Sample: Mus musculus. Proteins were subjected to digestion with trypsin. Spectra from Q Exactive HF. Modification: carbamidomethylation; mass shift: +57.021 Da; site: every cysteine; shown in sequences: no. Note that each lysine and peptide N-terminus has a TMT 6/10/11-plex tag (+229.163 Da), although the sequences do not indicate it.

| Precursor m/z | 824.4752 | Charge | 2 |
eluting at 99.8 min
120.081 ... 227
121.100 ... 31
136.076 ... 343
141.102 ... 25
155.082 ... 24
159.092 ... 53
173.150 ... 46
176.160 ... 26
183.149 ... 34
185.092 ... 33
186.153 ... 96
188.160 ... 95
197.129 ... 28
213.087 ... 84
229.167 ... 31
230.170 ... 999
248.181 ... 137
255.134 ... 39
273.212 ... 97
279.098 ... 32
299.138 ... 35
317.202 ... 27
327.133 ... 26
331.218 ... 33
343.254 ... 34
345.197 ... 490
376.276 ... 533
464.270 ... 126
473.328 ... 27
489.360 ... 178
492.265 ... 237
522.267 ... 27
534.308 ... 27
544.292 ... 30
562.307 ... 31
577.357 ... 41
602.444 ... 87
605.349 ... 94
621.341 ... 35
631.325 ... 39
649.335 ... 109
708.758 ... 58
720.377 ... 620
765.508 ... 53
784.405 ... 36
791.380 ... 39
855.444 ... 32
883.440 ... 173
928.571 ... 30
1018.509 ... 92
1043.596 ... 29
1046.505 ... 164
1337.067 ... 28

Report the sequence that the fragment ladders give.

Since the precursor at m/z 824.4752 has charge 2+, its neutral mass is 1646.936 Da.

Reading the y ions from the C-terminus, with water plus a proton (19.018) as the start:
y1 376.276: +357.258 = K(+229.16)
y2 489.360: +113.084 = L/I
y3 602.444: +113.084 = L/I
y4 765.508: +163.064 = Y
y5 928.571: +163.063 = Y
y6 1043.596: +115.025 = D
Between the last y ion and the whole peptide (MH+): 604.35 = an unassigned stretch

Reading from the N-terminal end, the b series starts at a proton (1.007):
b1 345.197: +344.190 = D with the terminal +229.16
b2 492.265: +147.068 = F
b3 605.349: +113.084 = L/I
b4 720.377: +115.028 = D
b5 883.440: +163.063 = Y
b6 1046.505: +163.065 = Y
Beyond the last b ion, up to the whole peptide (MH+, less water): 583.43 = an unassigned stretch

The sequence assigned to this spectrum is DFIDYYLIK, and its computed mass is 1646.933 Da. Telling L from I takes more than these masses.

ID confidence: 99%
Fragment annotation: 376.276 -> y1; 489.360 -> y2; 602.444 -> y3; 765.508 -> y4; 928.571 -> y5; 1043.596 -> y6; 345.197 -> b1; 492.265 -> b2; 605.349 -> b3; 720.377 -> b4; 883.440 -> b5; 1046.505 -> b6; 317.202 -> a1; 464.270 -> a2; 577.357 -> a3; 855.444 -> a5; 1018.509 -> a6; 279.098 -> int DY; 299.138 -> int YY-CO; 327.133 -> int YY; 120.081 -> immonium F; 136.076 -> immonium Y; 230.170 -> whole tag